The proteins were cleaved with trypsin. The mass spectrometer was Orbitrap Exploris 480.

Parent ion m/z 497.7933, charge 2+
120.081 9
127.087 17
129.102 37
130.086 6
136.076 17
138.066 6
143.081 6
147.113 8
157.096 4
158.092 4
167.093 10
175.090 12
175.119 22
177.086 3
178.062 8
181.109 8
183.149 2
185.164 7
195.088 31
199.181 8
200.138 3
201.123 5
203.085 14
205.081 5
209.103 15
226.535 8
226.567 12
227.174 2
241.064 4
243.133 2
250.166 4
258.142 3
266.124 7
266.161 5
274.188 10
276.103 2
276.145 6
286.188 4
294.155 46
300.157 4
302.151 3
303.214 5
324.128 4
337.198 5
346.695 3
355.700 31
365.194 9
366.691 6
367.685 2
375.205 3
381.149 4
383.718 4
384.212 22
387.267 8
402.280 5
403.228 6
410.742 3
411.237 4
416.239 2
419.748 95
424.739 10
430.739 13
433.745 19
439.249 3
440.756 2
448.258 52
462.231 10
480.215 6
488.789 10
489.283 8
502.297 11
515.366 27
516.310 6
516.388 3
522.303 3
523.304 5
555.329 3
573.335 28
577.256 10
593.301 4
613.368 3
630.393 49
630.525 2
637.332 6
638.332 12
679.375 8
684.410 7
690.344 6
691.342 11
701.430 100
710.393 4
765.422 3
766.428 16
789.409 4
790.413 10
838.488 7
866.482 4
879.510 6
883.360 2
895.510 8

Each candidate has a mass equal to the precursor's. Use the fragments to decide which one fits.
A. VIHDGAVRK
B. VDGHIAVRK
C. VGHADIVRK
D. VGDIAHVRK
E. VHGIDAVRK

C, i.e. VGHADIVRK.

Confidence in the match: very strong
Fragment matches:
147.113: y1
303.214: y2
402.280: y3
515.366: y4
630.393: y5
701.430: y6
838.488: y7
419.748: y7++
895.510: y8
448.258: y8++
157.096: b2
294.155: b3
365.194: b4
480.215: b5
593.301: b6
346.695: b7++
424.739: b8++
130.086: y1-NH3
286.188: y2-NH3
613.368: y5-NH3
684.410: y6-NH3
410.742: y7-H2O++
411.237: y7-NH3++
439.249: y8-H2O++
276.145: b3-H2O
129.102: a2
266.161: a3
337.198: a4
488.789: precursor-H2O++
489.283: precursor-NH3++
167.093: internal-GH-CO
181.109: internal-HA-CO
195.088: internal-GH
209.103: internal-HA
266.124: internal-GHA
300.157: internal-ADI
324.128: internal-HAD
381.149: internal-GHAD